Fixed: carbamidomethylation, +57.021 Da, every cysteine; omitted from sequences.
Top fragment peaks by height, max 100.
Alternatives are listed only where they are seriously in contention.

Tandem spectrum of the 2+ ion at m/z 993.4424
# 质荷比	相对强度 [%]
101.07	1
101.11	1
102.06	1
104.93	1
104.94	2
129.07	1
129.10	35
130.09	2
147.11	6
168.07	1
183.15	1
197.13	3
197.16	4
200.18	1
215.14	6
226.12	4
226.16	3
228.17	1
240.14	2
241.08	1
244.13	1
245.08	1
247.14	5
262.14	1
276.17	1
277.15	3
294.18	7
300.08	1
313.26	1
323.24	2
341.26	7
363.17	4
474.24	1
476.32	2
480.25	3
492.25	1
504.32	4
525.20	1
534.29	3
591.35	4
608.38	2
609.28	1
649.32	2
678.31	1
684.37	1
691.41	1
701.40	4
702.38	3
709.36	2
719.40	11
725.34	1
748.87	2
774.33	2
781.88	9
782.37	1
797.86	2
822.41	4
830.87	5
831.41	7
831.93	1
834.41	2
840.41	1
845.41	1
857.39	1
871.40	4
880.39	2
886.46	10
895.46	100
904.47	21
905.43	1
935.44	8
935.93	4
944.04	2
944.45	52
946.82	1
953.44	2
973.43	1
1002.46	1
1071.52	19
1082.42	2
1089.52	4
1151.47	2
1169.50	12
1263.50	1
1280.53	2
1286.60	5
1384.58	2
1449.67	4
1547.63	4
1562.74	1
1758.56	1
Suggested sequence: KVIYSQPS(ph)ARS(ph)EGEFK [0.99]
Modified residues: phosphorylation on S8 and phosphorylation on S11; Elemental formula: C81H130N22O32P2; Monoisotopic mass: 1984.8697 Da; Precursor error: +0.3 ppm; Bonds covered: 9 of 15; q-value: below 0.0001; Source protein: Junctional adhesion molecule A (F11R, Q9Y624); Protein's organism: Homo sapiens
Annotated peaks: 101.07: Q immonium, 101.11: a1, 102.06: E immonium, 129.10: y1-H2O, 130.09: y1-NH3, 147.11: y1, 200.18: a2, 228.17: b2, 276.17: y2-H2O, 277.15: y2-NH3, 294.18: y2, 313.26: a3, 323.24: b3-H2O, 341.26: b3, 476.32: a4, 480.25: y4, 492.25: internal IYSQ, 504.32: b4, 591.35: b5, 609.28: y5, 678.31: y6-H3PO4, 691.41: a6, 701.40: b6-H2O, 702.38: b6-NH3, 719.40: b6, 774.33: y13-H3PO4²⁺, 797.86: b14-H3PO4²⁺, 830.87: y14-H3PO4²⁺, 834.41: y7-H3PO4, 871.40: b15-H3PO4²⁺, 880.39: y15-H3PO4²⁺, 905.43: y8-H3PO4, 944.45: p-H3PO4²⁺, 1169.50: y10-H3PO4, 1384.58: y12-H3PO4, 1547.63: y13-H3PO4

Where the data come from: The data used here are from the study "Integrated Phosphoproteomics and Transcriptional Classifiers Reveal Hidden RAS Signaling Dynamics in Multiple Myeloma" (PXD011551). The sample was prepared from Homo sapiens. Phosphoproteomics of human multiple myeloma cell lines to study RAS-related signaling. Here two lines, MM.1S and AMO-1, are profiled in three biological replicates each, label-free. Recorded for this sample: health: multiple myeloma; strain: MM.1S; extract: phosphopeptide enrichment (Fe3+-IMAC). The digestion used trypsin. The instrument was Q Exactive Plus, and the fragmentation method was HCD.